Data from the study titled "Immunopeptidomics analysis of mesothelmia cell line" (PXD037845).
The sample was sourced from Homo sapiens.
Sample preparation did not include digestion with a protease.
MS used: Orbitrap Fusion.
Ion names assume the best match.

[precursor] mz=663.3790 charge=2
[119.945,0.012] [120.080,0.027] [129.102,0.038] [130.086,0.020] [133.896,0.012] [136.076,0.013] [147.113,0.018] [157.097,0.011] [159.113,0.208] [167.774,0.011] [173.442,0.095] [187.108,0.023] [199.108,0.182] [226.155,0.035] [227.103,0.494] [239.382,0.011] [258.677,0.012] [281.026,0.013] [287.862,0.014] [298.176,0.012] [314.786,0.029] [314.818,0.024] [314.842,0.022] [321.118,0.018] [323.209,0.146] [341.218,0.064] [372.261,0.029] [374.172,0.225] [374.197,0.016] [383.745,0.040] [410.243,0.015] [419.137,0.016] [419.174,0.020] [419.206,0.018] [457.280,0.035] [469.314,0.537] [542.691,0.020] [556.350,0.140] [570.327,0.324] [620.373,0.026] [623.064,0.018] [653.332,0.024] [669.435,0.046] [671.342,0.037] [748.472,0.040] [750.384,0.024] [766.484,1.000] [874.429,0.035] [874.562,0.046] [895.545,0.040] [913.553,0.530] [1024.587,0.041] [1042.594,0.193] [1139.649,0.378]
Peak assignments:
147.11: y_1
372.26: y_3
469.31: y_4
556.35: y_5
669.44: y_6
766.48: y_7
383.75: y_7^2
913.55: y_8
457.28: y_8^2
1042.59: y_9
1139.65: y_10
570.33: y_10^2
187.11: b_2
129.10: y_1-18
130.09: y_1-17
748.47: y_7-18
895.55: y_8-18
1024.59: y_9-18
159.11: a_2
199.11: int PE-28
226.16: int PK
227.10: int PE
298.18: int PLS
323.21: int PPK
374.17: int PEF
410.24: int SPPK
671.34: int PEFPLS
120.08: imm(F)
Call: SVPEFPLSPPKK, probability 0.99
Elemental formula: C63H100N14O17; Theoretical neutral mass: 1324.7391 Da; Precursor error: +3.3 ppm; Matched intensity: 89%; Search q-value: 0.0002; Protein match: Stathmin (STMN1, P16949); Location: 31-42; Taxon: Homo sapiens; Residues whose order the peaks leave open: S1-V2, P10-K11